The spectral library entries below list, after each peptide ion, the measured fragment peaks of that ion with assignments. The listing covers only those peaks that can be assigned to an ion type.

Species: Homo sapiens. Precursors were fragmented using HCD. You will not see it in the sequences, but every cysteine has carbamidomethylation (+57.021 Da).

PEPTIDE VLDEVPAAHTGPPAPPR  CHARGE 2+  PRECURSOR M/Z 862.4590
110.072 3 H immonium
175.119 4 y1+
185.165 5 a2+
197.128 2 internal-VP
201.124 3 internal-LD-CO
213.160 6 b2+
229.119 4 internal-LD
245.077 10 internal-DE
328.187 13 b3+
344.146 14 internal-DEV
352.201 2 y3-NH3+
358.161 7 internal-LDE
369.225 13 y3+
377.194 1 internal-PAAH
429.236 8 a4+
457.230 32 b4+
478.242 1 internal-PAAHT
528.305 8 a5+
538.288 1 b5-H2O+
556.297 8 b5+
575.813 9 y12-H2O++
584.815 44 y12++
691.388 15 y7+
756.387 6 y15++
792.439 14 y8+
795.431 1 b8+
853.462 6 parent-H2O++
853.950 5 parent-NH3++
929.498 16 y9+
932.493 2 b9+
1000.535 7 y10+
1033.532 4 b10+
1071.569 5 y11+
1090.551 2 b11+
1150.607 2 y12-H2O+
1151.614 2 y12-H2O+ 13C
1168.624 100 y12+
1267.693 3 y13+
1355.696 4 b14+
1511.767 2 y15+
Reliability: almost certain

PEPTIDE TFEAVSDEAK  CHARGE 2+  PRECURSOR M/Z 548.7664
120.082 12 F immonium
129.103 8 y1-H2O+
130.087 3 y1-NH3+
147.114 6 y1+
201.089 3 internal-EA
218.151 7 y2+
221.130 100 a2+
245.078 2 internal-DE
249.125 35 b2+
277.120 4 internal-FE
329.184 4 y3-H2O+
332.109 3 internal-SDE
347.194 4 y3+
348.155 2 internal-FEA
360.155 2 b3-H2O+
378.168 7 b3+
403.146 4 internal-SDEA
449.207 4 b4+
462.221 4 y4+
648.324 16 y6+
719.361 33 y7+
830.395 11 y8-H2O+
848.404 54 y8+
Reliability: almost certain

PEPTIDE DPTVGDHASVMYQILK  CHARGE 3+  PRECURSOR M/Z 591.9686
110.072 56 H immonium
129.103 54 y1-H2O+
130.087 36 y1-NH3+
136.077 61 Y immonium
147.114 47 y1+
185.093 100 a2+
195.078 39 b2-H2O+
209.105 20 internal-HA
213.088 50 b2+
253.095 14 internal-DH
260.199 52 y2+
292.132 46 internal-YQ
296.126 100 b3-H2O+
310.117 49 internal-GDH
314.136 45 b3+
373.284 32 y3+
381.152 27 internal-GDHA
395.196 14 b4-H2O+
405.217 20 internal-YQI
409.186 13 internal-VGDH
423.172 40 internal-MYQ
484.317 17 y4-NH3+
501.345 19 y4+
536.257 15 internal-MYQI
595.333 21 y10++
664.411 60 y5+
672.346 12 y12-H2O++
681.355 24 y12++
730.887 19 y13++
731.384 21 y13++ 13C
781.416 22 y14++
795.449 67 y6+
894.519 25 y7+
981.550 84 y8+
1052.586 43 y9+
Reliability: almost certain

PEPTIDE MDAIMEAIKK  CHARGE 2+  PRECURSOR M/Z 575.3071
129.103 56 y1-H2O+
130.087 13 y1-NH3+
147.113 16 y1+
201.088 6 internal-EA
219.081 21 a2+
242.187 6 internal-IK
247.076 97 b2+
257.199 6 y2-H2O+
261.092 17 internal-ME
275.209 20 y2+
300.157 7 internal-DAI
314.171 6 internal-EAI
318.114 100 b3+
332.129 54 internal-MEA
388.296 6 y3+
442.269 4 internal-EAIK
445.214 24 internal-AIME
452.278 4 y8++
459.331 16 y4+
570.360 4 y5-H2O+
588.377 28 y5+
719.416 78 y6+
832.508 28 y7+
903.537 38 y8+
1018.568 29 y9+
Reliability: almost certain

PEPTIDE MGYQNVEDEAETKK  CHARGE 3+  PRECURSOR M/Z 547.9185
129.102 59 y1-H2O+
130.086 9 y1-NH3+
136.076 100 Y immonium
147.113 24 y1+
161.074 8 a2+
189.069 22 b2+
193.097 45 internal-GY-CO
217.082 10 internal-ED-CO
221.092 12 internal-GY
227.066 8 internal-ED-H2O
230.150 31 internal-TK
243.109 15 internal-QN
245.077 23 internal-ED
275.207 26 y2+
292.129 26 internal-YQ
344.186 13 y6-H2O++
349.150 17 internal-GYQ
352.132 16 b3+
376.255 42 y3+
406.172 10 internal-YQN
445.156 9 internal-EDEA
463.194 10 internal-GYQN
466.221 11 y8-H2O++
480.190 19 b4+
487.287 11 y4-H2O+
505.297 20 y4+
576.335 41 y5+
577.207 22 b5-NH3+
594.233 31 b5+
636.806 11 y11-H2O++
637.301 17 y11-NH3++
676.275 9 b6-NH3+
687.367 10 y6-H2O+
693.301 12 b6+
705.377 34 y6+
820.404 70 y7+
931.436 24 y8-H2O+
949.446 65 y8+
1048.516 19 y9+
1162.559 32 y10+
1273.578 8 y11-NH3+
Reliability: almost certain